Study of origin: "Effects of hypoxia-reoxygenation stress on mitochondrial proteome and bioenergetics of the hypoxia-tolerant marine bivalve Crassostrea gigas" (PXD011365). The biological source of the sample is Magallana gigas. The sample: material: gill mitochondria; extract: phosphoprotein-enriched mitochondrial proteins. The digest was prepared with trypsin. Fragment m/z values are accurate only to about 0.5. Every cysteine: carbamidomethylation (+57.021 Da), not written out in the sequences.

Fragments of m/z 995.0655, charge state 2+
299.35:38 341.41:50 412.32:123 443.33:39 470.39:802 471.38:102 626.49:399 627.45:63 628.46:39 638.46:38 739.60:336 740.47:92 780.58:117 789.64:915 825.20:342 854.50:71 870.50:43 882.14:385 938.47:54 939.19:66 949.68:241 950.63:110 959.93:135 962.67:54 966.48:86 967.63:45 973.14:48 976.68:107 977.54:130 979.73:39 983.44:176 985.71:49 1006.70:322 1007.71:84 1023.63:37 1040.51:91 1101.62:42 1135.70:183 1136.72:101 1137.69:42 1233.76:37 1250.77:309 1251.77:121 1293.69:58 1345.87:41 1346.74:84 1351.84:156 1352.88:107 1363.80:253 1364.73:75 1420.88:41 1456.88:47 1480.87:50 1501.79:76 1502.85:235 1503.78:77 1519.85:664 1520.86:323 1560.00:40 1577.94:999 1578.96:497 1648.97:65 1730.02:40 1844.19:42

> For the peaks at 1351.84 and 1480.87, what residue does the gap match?
It works out to 129.03, which fits glutamate (E) (residue mass 129.04).

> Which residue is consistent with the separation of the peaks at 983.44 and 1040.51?
The match is glycine (G): gap 57.07, residue mass 57.02.

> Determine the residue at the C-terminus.
Lysine, written K.

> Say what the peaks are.
y4: 470.39
y6 +GV: 626.49
y7 +L: 739.60
y9 +PI: 949.68
y10 +G: 1006.70
y11 +E: 1135.70
y12 +D: 1250.77
y13 +T: 1351.84
y14 +E: 1480.87
y15 +P: 1577.94
y15^2: 789.64
y16 +A: 1648.97
y16^2: 825.20
y17^2 +N: 882.14
b3 +IIN: 341.41
b4 +A: 412.32
b6 +PE: 638.46
b8 +TD: 854.50
b9 +E: 983.44
b10 +G: 1040.51
b13 +PIL: 1363.80
b14 +G: 1420.88
b15 +V: 1519.85
b17 +PI: 1730.02
y15-H2O: 1560.00
y15-H2O^2: 780.58
b9-NH3: 966.48
b10-NH3: 1023.63
b13-H2O: 1345.87
b13-NH3: 1346.74
b15-H2O: 1501.79
b15-NH3: 1502.85
y4+i: 471.38
y6+i: 627.45
y7+i: 740.47
y9+i: 950.63
b9-NH3+i: 967.63
y10+i: 1007.71
y11+i: 1136.72
y12+i: 1251.77
y13+i: 1352.88
b13+i: 1364.73
b15-NH3+i: 1503.78
b15+i: 1520.86
y15+i: 1578.96

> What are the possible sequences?
IINAPETDEGPILGVPIIK
Confidence: secure, 99%

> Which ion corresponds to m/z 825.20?
For m/z 825.20, the assignment is y16^2: the last 16 residues (APETDEGPILGVPIIK), charge 2+.

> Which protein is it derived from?
Pyruvate kinase (A0A8W8NVI3), residues 678 to 696; the same sequence is also encoded elsewhere (other genes: 1).